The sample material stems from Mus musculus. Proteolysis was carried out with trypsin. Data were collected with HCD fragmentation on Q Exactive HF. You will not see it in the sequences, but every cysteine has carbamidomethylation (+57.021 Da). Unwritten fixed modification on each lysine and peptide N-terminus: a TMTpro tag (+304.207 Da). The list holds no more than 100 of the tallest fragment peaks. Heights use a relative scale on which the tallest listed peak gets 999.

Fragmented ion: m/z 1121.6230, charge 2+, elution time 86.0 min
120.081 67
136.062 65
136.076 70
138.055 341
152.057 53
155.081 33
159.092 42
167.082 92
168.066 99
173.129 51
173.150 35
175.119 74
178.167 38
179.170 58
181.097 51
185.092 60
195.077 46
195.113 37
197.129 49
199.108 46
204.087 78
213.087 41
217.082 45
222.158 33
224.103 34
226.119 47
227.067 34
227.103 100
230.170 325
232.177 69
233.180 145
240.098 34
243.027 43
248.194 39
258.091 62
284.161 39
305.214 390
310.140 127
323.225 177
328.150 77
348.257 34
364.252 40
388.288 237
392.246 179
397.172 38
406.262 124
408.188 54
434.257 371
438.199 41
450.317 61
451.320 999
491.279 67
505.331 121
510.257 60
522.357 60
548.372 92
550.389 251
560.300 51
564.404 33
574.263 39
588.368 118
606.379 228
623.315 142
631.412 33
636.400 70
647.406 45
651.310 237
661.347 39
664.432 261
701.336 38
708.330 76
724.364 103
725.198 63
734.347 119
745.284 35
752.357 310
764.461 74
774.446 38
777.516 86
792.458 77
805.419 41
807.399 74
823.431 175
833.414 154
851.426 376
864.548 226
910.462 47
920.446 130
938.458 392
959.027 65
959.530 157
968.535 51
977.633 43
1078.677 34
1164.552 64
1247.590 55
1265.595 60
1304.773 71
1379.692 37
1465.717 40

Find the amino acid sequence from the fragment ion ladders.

For precursor m/z 1121.6230 and charge 2+: neutral mass 2241.231 Da.

The y ions, taken from the C-terminus, build up from water plus a proton (19.018):
y1 451.320: +432.302 = K(+304.21)
y2 550.389: +99.069 = V
y3 664.432: +114.043 = N
y4 777.516: +113.084 = L/I
y5 864.548: +87.032 = S
y6 977.633: +113.085 = L/I
y7 1078.677: +101.044 = T
y9 1304.773: +226.096 = a gap that fits E + P (order open)
Spacing between the final y ion and MH+: 937.47 = a stretch that the mass alone does not identify

b ladder, starting at 1.007 for a proton, read from the N-terminus:
b1 434.257: +433.250 = E with the terminal +304.21
b2 491.279: +57.022 = G
b3 651.310: +160.031 = C(+57.02)
b4 752.357: +101.047 = T
b5 851.426: +99.069 = V
b6 938.458: +87.032 = S
b8 1164.552: +226.094 = a gap that fits E + P (order open)
b9 1265.595: +101.043 = T
b11 1465.717: +200.122 = a gap that fits L/I + S, or T + V (order open)

So far the sequence reads EGCTVS<gap 226.094>TLSLNVK, with masses in place of the unread parts. L stands for leucine or isoleucine, which have the same mass.

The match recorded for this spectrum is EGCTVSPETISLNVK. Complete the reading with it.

- PE: calculated 226.095, observed 226.094
Peptide mass: 2241.217 Da (calculated).

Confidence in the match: firm, 99%
Ion assignments: int. SP-H2O (167.082), int. SP (185.092), int. PE-CO (199.108), int. PE (227.103), int. VSP (284.161), intact tag (305.214), int. PET-H2O (310.140), int. PET (328.150), a1 (406.262), b1 (434.257), y1 (451.320), b2 (491.279), y2 (550.389), a3 (623.315), y3-NH3 (647.406), b3 (651.310), y3 (664.432), a4 (724.364), b4-H2O (734.347), b4 (752.357), y4 (777.516), a5 (823.431), b5-H2O (833.414), b5 (851.426), y5 (864.548), a6 (910.462), b6-H2O (920.446), b6 (938.458), y6 (977.633), y7 (1078.677), b8 (1164.552), b9-H2O (1247.590), b9 (1265.595), y9 (1304.773), b11 (1465.717)